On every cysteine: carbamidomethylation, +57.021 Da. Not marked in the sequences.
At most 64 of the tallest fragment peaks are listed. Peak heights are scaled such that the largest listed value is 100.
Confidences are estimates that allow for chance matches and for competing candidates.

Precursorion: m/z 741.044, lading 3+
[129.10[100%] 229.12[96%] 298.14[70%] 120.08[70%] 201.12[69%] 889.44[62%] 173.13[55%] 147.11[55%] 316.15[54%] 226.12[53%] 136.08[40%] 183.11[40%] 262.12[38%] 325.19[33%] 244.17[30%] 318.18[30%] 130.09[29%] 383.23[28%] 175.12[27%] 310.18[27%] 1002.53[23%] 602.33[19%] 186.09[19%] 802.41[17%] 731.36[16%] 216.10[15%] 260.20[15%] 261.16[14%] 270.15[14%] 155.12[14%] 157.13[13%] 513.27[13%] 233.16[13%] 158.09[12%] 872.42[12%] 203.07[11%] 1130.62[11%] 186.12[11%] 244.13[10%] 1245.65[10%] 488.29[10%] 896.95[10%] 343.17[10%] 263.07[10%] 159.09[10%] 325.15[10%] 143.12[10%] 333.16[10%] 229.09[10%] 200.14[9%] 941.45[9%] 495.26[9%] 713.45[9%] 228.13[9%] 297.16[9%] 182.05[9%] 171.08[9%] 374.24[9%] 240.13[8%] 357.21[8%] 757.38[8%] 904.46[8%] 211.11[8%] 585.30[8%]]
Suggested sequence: LDSIFNANTDKISAENNNLK
Chance of being right: 0.99
Bonds covered: 14 of 19; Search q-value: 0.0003; Protein: FAD:protein FMN transferase (TDE_2614, Q73JG1); Position in protein: 66-85; Precursor neutral mass: 2220.110 Da; Residues the ladder does not order: L1-D2, F5-T9
Fragment annotation: imm(F) (120.08) | y(1)-H2O (129.10) | y(1)-NH3 (130.09) | y(1) (147.11) | int. NA-CO (158.09) | int. NA (186.09) | int. NL-CO (200.14) | a(2) (201.12) | int. DS (203.07) | b(2)-H2O (211.11) | int. NT (216.10) | int. NL (228.13) | int. NN (229.09) | b(2) (229.12) | int. IF-CO (233.16) | int. DK (244.13) | y(2) (260.20) | int. IF (261.16) | int. FN (262.12) | b(3)-H2O (298.14) | b(3) (316.15) | int. FNA (333.16) | y(3)-NH3 (357.21) | y(3) (374.24) | y(4) (488.29) | y(5)-NH3 (585.30) | y(5) (602.33) | y(6) (731.36) | y(14)-H2O 2+ (757.38) | y(7) (802.41) | y(8)-NH3 (872.42) | y(8) (889.44) | y(16) 2+ (896.95) | y(9) (1002.53) | y(10) (1130.62) | y(11) (1245.65)

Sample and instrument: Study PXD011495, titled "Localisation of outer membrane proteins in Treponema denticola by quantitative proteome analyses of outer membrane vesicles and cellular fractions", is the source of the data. Organism(s): Treponema denticola ATCC 35405. The sample: strain: ATCC 35405. The protein sample was treated with trypsin for digestion. The peptide ions were fragmented by HCD; the mass spectrometer was Q Exactive.